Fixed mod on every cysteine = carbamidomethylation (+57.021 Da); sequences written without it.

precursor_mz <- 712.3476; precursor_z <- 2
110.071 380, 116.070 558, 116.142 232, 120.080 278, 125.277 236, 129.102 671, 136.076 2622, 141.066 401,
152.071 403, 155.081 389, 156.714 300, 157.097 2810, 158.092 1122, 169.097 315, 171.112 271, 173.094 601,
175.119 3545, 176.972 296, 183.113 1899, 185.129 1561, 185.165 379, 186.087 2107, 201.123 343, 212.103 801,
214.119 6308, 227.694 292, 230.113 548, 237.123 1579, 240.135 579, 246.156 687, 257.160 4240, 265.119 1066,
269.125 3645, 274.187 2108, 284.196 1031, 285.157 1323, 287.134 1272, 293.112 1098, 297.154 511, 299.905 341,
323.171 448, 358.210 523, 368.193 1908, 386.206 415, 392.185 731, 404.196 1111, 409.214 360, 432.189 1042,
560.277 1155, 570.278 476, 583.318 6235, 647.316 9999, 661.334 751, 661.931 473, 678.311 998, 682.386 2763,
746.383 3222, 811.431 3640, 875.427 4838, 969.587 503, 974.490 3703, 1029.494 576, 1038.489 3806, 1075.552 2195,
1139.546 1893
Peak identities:
mz,ion
175.119,y1 +R
274.187,y2 +V
647.316,y5 +PM(ox)E
746.383,y6 +V
875.427,y7 +Q(deam)
1038.489,y8 +Y
1139.546,y9 +T
570.278,y9(2+)
157.097,b2 +VG
214.119,b3 +G
285.157,b4 +A
386.206,b5 +T
678.311,b7 +YQ(deam)
158.092,y1-17
257.160,y2-17
583.318,y5-64
682.386,y6-64
811.431,y7-64
974.490,y8-64
368.193,b5-18
129.102,a2
358.210,a5
186.087,internal-GGA
212.103,internal-GAT-18
230.113,internal-GAT
237.123,internal-TY-28
265.119,internal-TY
287.134,internal-GGAT
293.112,internal-YQ(deam)
136.076,imm Y
Peptide candidates:
- VGGATYQ(deam)VPM(ox)EVR: 0.95
Modifications: deamidation on Q7 and oxidation on M10
Mass error: -0.5 ppm
Intensity explained: 75%
Cleavages seen: 9 of 12
Organism: Synechococcus elongatus
Neutral mass: 1422.681 Da

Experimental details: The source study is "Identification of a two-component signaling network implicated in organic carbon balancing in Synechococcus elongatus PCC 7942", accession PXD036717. The sample was prepared from Synechococcus elongatus PCC 7942 = FACHB-805. APEX2 proximity labeling with biotin phenol and H2O2, streptavidin enrichment, SDS-PAGE, in-gel trypsin digestion; nanoLC C18 with Easy-nLC 1000, Q Exactive, top-15 DDA with HCD. Sample conditions: strain: PCC 7942; material: cells; genotype: sucrose export strain (CscB-SPS); extract: streptavidin-enriched biotinylated proteins; comparison: ManS-APEX2 bait versus parent strain without fusion. Peptides were generated by digestion with trypsin. The mass spectrometer was Q Exactive. The software merged each recognised isotope cluster into one peak at charge 1.